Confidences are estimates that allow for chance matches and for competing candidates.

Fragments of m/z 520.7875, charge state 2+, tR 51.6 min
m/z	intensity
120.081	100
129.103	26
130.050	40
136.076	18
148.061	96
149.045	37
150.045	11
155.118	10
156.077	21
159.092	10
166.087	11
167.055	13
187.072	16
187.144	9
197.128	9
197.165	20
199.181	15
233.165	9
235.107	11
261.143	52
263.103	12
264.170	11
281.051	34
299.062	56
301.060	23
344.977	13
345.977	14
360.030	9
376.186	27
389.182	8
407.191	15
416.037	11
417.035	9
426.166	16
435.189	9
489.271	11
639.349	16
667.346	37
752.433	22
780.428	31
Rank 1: KYDFLIIE
Confidence: 0.98
Modified residues: none; Chemical formula: C51H77N9O14; Calculated monoisotopic mass: 1039.5590 Da; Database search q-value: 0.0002; Protein match: Kynurenine/alpha-aminoadipate aminotransferase, mitochondrial (Aadat, Q9WVM8); Taxon: Mus musculus; Neutral mass: 1039.560 Da
Labelled peaks:
148.061 → y1
261.143 → y2
407.191 → b3
667.346 → b5
780.428 → b6
130.050 → y1-H2O
389.182 → b3-H2O
264.170 → a2
639.349 → a5
752.433 → a6
235.107 → internal DF-CO
263.103 → internal DF
376.186 → internal DFL
426.166 → internal YDF
489.271 → internal DFLI
120.081 → imm(F)
136.076 → imm(Y)

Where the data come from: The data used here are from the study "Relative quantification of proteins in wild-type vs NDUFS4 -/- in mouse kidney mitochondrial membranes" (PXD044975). Sample from Mus musculus. The sample: material: kidney mitochondrial membranes; genotype: Ndufs4 knockout (-/-); health: Leigh syndrome model; time: age 4-5 weeks. Proteins were cut into peptides with trypsin. Peptides were fragmented with HCD and the spectra were recorded on Q Exactive HF.